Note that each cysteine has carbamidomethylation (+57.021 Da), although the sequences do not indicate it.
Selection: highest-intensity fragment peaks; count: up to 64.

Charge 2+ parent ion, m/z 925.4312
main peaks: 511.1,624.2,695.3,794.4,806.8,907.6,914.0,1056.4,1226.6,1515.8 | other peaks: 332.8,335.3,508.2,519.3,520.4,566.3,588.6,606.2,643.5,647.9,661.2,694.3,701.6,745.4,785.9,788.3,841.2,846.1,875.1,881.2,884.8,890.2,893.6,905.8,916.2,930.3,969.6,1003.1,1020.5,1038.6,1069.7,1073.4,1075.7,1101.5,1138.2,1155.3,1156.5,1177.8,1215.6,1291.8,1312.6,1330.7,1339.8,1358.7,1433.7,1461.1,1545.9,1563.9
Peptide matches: {"[Gln->pyro-Glu]-QLNTAIAVSQM[Oxidation]SSGQCR": "99%"}
PTMs: cyclisation to pyroglutamate on the N-terminus and oxidation on M11
Calculated monoisotopic mass: 1848.8458 Da
Precursor mass error: +1.1 ppm
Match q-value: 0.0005
Observed mass: 1848.848 Da
Fragment matches: y2 = 335.3, y6 = 694.3, y7 = 841.2, y8 = 969.6, y9 = 1056.4, y10 = 1155.3, y11 = 1226.6, y12 = 1339.8, b5 = 511.1, b6 = 624.2, b7 = 695.3, b8 = 794.4, b13 = 1330.7, b15 = 1515.8, b6-18 = 606.2, b13-18 = 1312.6, a12 = 1215.6, p-18^2+ = 916.2

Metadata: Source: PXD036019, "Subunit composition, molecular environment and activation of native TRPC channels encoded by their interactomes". The study's record names Mus musculus and Rattus norvegicus. Brain plasma membrane-enriched fractions solubilised in ComplexioLyte CL-47 or CL-91; anti-TRPC antibody affinity purification on Dynabeads; SDS-PAGE, lanes split at 50 kDa, in-gel tryptic digest; nanoLC C18, positive-mode DDA on LTQ Orbitrap XL or Q Exactive HF-X. Recorded for this sample: material: brain plasma membrane-enriched fraction; genotype: wild type; extract: solubilised in ComplexioLyte CL-47. Digestion enzyme: trypsin. Fragment m/z values are accurate only to about 0.5.